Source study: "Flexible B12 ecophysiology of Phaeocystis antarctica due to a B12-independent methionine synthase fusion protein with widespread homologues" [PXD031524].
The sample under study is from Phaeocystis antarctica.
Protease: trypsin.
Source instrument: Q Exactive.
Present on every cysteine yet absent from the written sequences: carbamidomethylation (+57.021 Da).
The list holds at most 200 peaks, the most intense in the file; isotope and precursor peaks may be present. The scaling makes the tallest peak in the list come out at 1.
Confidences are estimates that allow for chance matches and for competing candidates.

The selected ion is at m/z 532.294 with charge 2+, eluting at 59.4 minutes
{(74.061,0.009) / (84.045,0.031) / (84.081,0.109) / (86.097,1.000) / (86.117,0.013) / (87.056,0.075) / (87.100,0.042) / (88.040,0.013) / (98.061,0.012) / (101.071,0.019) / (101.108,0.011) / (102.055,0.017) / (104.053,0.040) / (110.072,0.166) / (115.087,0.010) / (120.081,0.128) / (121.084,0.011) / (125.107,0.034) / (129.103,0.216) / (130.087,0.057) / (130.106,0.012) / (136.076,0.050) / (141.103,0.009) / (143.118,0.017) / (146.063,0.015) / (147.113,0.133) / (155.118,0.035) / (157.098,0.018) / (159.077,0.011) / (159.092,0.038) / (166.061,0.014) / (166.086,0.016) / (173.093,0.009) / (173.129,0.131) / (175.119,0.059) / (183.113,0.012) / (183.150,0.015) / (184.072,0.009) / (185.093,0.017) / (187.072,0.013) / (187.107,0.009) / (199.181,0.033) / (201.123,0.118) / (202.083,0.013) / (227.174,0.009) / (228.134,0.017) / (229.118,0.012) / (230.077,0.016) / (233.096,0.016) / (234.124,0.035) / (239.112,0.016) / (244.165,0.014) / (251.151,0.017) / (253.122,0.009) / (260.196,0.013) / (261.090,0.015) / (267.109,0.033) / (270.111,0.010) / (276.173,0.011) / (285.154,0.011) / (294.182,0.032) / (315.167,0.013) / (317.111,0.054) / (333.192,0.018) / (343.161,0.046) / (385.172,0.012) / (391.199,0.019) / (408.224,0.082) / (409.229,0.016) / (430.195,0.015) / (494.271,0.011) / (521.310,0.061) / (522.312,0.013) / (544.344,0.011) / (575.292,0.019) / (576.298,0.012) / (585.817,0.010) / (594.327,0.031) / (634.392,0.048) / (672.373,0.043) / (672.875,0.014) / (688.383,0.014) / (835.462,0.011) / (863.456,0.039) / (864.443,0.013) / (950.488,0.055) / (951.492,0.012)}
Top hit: LSNDLINFK
Posterior probability: 0.99
Modifications: none
Calculated monoisotopic mass: 1062.5710 Da
Explained intensity: 71%
Cleavages seen: 8 of 8
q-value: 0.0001
Protein: ATP synthase F0 subunit 8 (atp8, G9FIQ4)
Precursor neutral mass: 1062.573 Da
Order not fixed by the main ion series: none
Annotated peaks:
| m/z | ion |
|---|---|
| 147.113 | y1 |
| 294.182 | y2 |
| 408.224 | y3 |
| 521.310 | y4 |
| 634.392 | y5 |
| 863.456 | y7 |
| 950.488 | y8 |
| 201.123 | b2 |
| 315.167 | b3 |
| 430.195 | b4 |
| 129.103 | y1-H2O |
| 130.087 | y1-NH3 |
| 276.173 | y2-H2O |
| 391.199 | y3-NH3 |
| 183.113 | b2-H2O |
| 173.129 | a2 |
| 184.072 | int. SN-H2O |
| 199.181 | int. LI-CO |
| 202.083 | int. SN |
| 227.174 | int. LI |
| 228.134 | int. IN |
| 229.118 | int. DL |
| 230.077 | int. ND |
| 317.111 | int. SND |
| 343.161 | int. NDL |
| 84.081 | imm(K-NH3) |
| 86.097 | imm(L/I) |
| 87.056 | imm(N) |
| 88.040 | imm(D) |
| 101.108 | imm(K) |
| 120.081 | imm(F) |
| 87.100 | imm(L/I) 13C |
| 121.084 | imm(F) 13C |
| 130.106 | y1-H2O 13C |
| 409.229 | y3 13C |
| 522.312 | y4 13C |
| 951.492 | y8 13C |